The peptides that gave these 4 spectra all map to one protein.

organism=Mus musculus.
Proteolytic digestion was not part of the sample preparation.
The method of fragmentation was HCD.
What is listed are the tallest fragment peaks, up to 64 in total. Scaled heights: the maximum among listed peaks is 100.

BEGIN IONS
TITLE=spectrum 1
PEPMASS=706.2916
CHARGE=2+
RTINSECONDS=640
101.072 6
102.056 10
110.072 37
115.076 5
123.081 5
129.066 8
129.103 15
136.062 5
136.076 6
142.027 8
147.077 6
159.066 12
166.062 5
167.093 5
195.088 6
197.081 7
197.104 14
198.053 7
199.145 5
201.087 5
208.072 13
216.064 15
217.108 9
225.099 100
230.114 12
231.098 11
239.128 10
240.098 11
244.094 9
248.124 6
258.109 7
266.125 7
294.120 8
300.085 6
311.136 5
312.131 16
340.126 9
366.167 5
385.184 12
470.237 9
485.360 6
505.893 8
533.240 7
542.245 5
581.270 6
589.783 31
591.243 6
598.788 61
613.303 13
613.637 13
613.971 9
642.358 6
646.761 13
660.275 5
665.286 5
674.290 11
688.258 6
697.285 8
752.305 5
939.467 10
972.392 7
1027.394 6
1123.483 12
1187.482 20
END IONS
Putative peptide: SHSQGYGYM(ox)HQT
How sure: 99%
Labelled peaks: 225.099 b2+ | 110.072 immonium H | 1187.482 y10+ | 312.131 b3+ | 197.104 a2+ | 646.761 b11++ | 385.184 y3+ | 230.114 y2-H2O+ | 1123.483 y10-CH4SO+ | 674.290 precursor-CH4SO++ | 231.098 y2-NH3+ | 102.056 y1-H2O+ | 697.285 precursor-H2O++ | 294.120 b3-H2O+ | 972.392 y8+ | 266.125 int HQ | 101.072 immonium Q | 136.076 immonium Y | 1027.394 b9+ | 248.124 y2+ | 752.305 y6+ | 660.275 b6+

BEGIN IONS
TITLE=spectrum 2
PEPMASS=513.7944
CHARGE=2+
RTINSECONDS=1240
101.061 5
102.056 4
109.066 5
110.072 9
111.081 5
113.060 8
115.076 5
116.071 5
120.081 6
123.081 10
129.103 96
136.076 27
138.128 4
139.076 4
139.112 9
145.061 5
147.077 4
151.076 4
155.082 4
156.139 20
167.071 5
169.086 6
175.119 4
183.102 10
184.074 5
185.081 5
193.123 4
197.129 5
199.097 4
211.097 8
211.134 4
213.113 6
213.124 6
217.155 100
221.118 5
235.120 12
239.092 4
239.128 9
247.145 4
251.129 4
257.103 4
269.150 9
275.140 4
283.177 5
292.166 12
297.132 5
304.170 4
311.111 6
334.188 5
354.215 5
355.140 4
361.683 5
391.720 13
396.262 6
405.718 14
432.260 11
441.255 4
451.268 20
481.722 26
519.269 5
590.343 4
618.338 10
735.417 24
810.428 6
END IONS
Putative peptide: YKGVQPHVV
How sure: 99%
Labelled peaks: 217.155 y2+ | 136.076 immonium Y | 735.417 y7+ | 451.268 y4+ | 405.718 b7++ | 292.166 b2+ | 432.260 y8++ | 110.072 immonium H | 810.428 b7+ | 354.215 y3+ | 334.188 int PHV | 275.140 b2-NH3+

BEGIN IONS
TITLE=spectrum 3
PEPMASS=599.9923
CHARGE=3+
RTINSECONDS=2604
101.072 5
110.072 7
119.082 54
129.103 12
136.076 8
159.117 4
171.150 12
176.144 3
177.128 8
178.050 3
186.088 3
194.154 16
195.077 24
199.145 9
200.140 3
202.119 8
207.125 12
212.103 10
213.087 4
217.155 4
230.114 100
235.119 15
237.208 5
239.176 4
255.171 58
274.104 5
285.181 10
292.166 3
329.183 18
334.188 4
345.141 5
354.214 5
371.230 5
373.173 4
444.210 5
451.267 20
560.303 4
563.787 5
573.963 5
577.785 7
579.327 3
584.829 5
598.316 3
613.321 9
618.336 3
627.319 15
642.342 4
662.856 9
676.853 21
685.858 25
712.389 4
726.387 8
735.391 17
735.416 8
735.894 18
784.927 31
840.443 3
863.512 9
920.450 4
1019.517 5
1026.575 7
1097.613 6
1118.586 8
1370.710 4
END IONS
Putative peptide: TQVVSDAAYKGVQPHVV
How sure: 99%
Labelled peaks: 230.114 b2+ | 784.927 y15++ | 685.858 y13++ | 676.853 y13-H2O++ | 451.267 y4+ | 735.894 y14++ isotope | 329.183 b3+ | 735.391 y14++ | 235.119 int PH | 207.125 int PH-CO | 212.103 b2-H2O+ | 199.145 y2-H2O+ | 863.512 y8+ | 136.076 immonium Y | 202.119 a2+ | 726.387 y14-H2O++ | 735.416 y7+ | 110.072 immonium H | 1026.575 y9+ | 1097.613 y10+ | 584.829 y11++ | 345.141 int SDAA | 274.104 int SDA | 101.072 immonium Q | 354.214 y3+ | 334.188 int PHV | 1370.710 y13+ | 373.173 int VSDA | 213.087 b2-NH3+ | 642.342 y12++ | 217.155 y2+ | 840.443 y16-NH3++ | 292.166 int YK | 579.327 y5+

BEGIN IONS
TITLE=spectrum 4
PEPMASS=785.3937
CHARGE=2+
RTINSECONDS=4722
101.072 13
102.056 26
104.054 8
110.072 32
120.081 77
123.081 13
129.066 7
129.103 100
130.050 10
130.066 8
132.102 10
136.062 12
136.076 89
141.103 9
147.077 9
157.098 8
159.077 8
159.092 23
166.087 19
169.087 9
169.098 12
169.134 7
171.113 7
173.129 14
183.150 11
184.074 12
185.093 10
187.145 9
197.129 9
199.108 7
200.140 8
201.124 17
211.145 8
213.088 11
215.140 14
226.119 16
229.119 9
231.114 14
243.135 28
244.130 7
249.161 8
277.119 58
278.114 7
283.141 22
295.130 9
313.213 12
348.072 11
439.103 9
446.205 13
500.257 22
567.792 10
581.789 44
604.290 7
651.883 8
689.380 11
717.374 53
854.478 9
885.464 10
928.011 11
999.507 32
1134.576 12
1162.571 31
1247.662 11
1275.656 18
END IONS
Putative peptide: TGRTGMLPANYIEF
How sure: 99%
Labelled peaks: 136.076 immonium Y | 120.081 immonium F | 277.119 y2-H2O+ | 717.374 b7+ | 581.789 b11++ | 999.507 b10+ | 1162.571 b11+ | 243.135 int IE | 102.056 immonium E | 500.257 b10++ | 283.141 int PAN | 166.087 y1+ | 1275.656 b12+ | 215.140 int IE-CO | 446.205 int PANY | 1134.576 a11+ | 169.098 int PA | 183.150 int LP-CO | 689.380 a7+ | 1247.662 a12+ | 885.464 b9+ | 295.130 y2+ | 141.103 int PA-CO | 104.054 immonium M | 211.145 int LP | 159.077 b2+ | 604.290 b6+ | 278.114 int NY

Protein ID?
LIM zinc-binding domain-containing Nebulette (Nebl, Q9DC07).

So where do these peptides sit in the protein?
TQVVSDAAYKGVQPHVV (150-166), YKGVQPHVV (158-166), SHSQGYGYMHQT (187-198), TGRTGMLPANYIEF (255-268).

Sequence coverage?
Coverage by residue: 43 of 270 (16%).